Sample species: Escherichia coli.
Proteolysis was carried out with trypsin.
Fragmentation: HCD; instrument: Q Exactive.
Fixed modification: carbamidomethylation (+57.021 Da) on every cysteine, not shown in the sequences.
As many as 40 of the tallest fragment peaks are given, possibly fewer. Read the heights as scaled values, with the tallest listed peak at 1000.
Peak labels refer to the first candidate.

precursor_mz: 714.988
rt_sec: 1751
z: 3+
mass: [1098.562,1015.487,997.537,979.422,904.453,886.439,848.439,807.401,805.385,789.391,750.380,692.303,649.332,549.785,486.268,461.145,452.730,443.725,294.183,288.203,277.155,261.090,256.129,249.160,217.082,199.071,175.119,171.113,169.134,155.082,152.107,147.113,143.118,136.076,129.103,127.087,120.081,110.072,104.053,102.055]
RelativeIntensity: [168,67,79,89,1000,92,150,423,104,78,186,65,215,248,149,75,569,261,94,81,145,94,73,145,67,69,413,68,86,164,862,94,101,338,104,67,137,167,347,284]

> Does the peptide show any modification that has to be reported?
Yes - crotonylation on K15.

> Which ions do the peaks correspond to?
175.119	y1
486.268	y3
649.332	y4
750.380	y5
807.401	y6
904.453	y7
452.730	y7^2
277.155	b2
979.422	b8
789.391	y6-H2O
886.439	y7-H2O
443.725	y7-H2O^2
1015.487	y8-H2O
249.160	a2
127.087	PG-CO internal
155.082	PG internal
256.129	PGT internal
261.090	EM internal
461.145	CNAD internal
102.055	imm E
104.053	imm M
136.076	imm Y

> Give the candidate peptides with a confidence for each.
YLLCNADEMEPGTYK(+68.03)DR
Probability correct: 0.99

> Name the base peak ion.
The signal at m/z 904.453 corresponds to y7, namely the last 7 residues (PGTYKDR), charge 1+.

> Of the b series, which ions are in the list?
b2 and b8.

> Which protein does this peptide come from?
NADH-quinone oxidoreductase subunit F (nuoF, P31979), residues 86 to 102.

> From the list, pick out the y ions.
y1, y3, y4, y5, y6 and y7.